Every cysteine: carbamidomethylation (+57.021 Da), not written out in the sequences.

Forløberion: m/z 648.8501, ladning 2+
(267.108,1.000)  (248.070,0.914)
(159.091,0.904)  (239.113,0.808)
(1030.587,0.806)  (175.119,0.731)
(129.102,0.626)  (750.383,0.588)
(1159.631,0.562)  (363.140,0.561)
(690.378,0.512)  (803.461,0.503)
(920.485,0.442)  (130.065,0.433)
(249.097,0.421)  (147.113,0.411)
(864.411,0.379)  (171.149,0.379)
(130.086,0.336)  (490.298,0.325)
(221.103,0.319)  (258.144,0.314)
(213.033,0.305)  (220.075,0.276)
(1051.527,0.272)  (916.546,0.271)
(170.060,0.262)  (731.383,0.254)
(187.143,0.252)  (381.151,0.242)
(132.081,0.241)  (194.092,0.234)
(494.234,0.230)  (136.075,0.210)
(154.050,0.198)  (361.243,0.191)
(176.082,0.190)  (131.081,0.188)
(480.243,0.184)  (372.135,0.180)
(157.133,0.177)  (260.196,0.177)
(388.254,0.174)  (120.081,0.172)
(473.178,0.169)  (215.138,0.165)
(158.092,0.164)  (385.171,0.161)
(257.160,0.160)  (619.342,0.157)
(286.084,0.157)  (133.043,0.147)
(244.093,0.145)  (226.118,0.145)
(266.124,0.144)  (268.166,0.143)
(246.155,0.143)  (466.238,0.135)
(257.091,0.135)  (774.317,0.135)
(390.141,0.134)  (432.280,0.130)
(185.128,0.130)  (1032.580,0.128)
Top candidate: HENLLAETTIR
Probability: 99%
Share of listed intensity explained: 37% | Protein: 2-oxoglutarate and Fe(II)-dependent oxygenase superfamily protein (PMI1096, B4ETM8) | Species: Proteus mirabilis | Residues the ladder does not order: T8-I10
Peak identities: 175.119 [y1], 490.298 [y4], 619.342 [y5], 690.378 [y6], 803.461 [y7], 916.546 [y8], 1030.587 [y9], 1159.631 [y10], 267.108 [b2], 381.151 [b3], 494.234 [b4], 158.092 [y1-NH3], 249.097 [b2-H2O], 363.140 [b3-H2O], 239.113 [a2], 466.238 [a4]
Probably mixed in: SCMGLTGCATIK [z=2] - 147.113 [y1], 248.070 [b2], 260.196 [y2], 361.243 [y3], 432.280 [y4], 750.383 [y7], 920.485 [y9], 1051.527 [y10]

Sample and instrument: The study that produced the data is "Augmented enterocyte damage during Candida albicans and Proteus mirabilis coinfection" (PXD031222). Species in the dataset: Candida albicans and Proteus mirabilis HI4320. Sample conditions: strain: HI4320; medium: KBM cell culture medium; treatment: none (unconditioned medium); time: 5 h. The protease used was trypsin. Acquired on Q Exactive HF.